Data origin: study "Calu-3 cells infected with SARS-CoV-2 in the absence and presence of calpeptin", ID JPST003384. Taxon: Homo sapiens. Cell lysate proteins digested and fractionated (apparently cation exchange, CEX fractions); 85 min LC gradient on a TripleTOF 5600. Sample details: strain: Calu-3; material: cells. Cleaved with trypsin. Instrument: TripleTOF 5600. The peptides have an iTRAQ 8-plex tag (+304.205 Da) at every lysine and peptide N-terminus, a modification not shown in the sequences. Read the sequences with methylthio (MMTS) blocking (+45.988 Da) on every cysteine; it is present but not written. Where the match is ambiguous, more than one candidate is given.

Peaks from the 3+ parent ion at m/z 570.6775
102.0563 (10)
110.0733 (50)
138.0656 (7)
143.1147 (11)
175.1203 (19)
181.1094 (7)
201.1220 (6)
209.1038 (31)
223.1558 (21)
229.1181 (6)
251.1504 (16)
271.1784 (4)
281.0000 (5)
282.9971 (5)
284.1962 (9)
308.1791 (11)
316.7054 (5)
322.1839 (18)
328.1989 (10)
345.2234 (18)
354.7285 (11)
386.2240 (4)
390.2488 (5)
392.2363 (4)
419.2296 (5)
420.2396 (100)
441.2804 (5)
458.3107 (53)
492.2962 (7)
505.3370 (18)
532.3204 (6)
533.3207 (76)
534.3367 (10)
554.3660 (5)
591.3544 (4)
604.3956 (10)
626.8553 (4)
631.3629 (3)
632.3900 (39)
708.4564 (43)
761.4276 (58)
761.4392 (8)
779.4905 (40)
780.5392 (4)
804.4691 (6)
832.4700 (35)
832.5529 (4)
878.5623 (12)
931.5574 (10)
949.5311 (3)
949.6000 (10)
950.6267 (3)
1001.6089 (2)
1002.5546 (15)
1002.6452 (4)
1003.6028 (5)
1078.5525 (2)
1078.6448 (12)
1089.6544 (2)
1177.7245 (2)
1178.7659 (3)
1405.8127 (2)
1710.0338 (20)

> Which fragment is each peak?
imm(E) 102.0563
imm(H) 110.0733
y1 175.1203
int. AH-CO 181.1094
int. VE-CO 201.1220
int. AH 209.1038
int. HI-CO 223.1558
int. VE 229.1181
int. HI 251.1504
y2-NH3 271.1784
int. ILG 284.1962
y3-NH3 328.1989
y3 345.2234
y6^2 354.7285
y7^2 390.2488
b1 420.2396
y4-NH3 441.2804
y4 458.3107
a2 505.3370
b2 533.3207
y5-NH3 554.3660
a3 604.3956
b9^2 626.8553
b3 632.3900
y6 708.4564
b4 761.4392
y7 779.4905
b5 832.4700
y8 878.5623
b6 931.5574
y9 949.6000
y10 1078.6448
y11 1177.7245
precursor 1710.0338

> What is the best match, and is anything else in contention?
DLVEAVAHILGIR, confident

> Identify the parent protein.
Fatty acid synthase (FASN, P49327), residues 2126 to 2138.

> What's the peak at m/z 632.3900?
m/z 632.3900 is identified as b3, representing the first 3 residues (DLV), charge 1+.

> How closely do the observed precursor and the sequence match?
m/z (calc) = 570.6787; error = -2.1 ppm.

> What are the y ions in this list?
y1, y3, y4, y6, y7, y8, y9, y10 and y11.